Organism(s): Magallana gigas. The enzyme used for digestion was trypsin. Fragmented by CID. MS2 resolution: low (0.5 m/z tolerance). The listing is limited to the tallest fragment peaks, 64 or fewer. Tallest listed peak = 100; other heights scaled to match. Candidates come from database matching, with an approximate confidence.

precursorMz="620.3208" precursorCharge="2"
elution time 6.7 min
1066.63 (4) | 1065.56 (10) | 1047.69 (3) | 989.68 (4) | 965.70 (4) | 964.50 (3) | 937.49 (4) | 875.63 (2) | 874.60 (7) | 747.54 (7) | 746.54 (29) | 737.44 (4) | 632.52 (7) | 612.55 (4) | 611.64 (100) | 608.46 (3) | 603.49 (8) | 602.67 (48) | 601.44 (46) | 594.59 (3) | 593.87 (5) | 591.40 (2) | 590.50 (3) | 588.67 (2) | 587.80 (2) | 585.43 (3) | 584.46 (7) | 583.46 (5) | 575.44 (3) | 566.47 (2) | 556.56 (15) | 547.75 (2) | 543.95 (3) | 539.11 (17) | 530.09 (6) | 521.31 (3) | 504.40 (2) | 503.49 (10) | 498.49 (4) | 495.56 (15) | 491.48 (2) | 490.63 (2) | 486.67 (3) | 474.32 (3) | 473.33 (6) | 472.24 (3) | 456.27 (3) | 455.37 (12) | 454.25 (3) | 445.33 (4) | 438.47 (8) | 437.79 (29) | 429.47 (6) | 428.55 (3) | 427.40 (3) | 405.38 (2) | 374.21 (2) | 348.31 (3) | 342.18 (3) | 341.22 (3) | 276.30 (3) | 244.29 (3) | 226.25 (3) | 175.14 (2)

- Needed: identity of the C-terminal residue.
  Arginine, R.

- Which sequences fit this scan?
  YSDKNESLKR
Reliability: 0.99

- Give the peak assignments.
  [(175.14, "y1"), (503.49, "y4"), (632.52, "y5"), (746.54, "y6"), (874.60, "y7"), (437.79, "y7++"), (989.68, "y8"), (495.56, "y8++"), (539.11, "y9++"), (608.46, "b5"), (737.44, "b6"), (937.49, "b8"), (1065.56, "b9"), (348.31, "b3-H2O"), (1047.69, "b9-H2O"), (611.64, "precursor-H2O++"), (504.40, "y4 isotope"), (747.54, "y6 isotope"), (875.63, "y7 isotope"), (1066.63, "b9 isotope")]

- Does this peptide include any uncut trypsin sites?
  It contains 2, located after K4 and K9.

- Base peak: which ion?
  That's precursor-H2O++ at m/z 611.64, in other words the whole peptide after loss of water.

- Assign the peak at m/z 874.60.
  m/z: 874.60 | Ion: y7 | Description: the last 7 residues (KNESLKR), charge 1+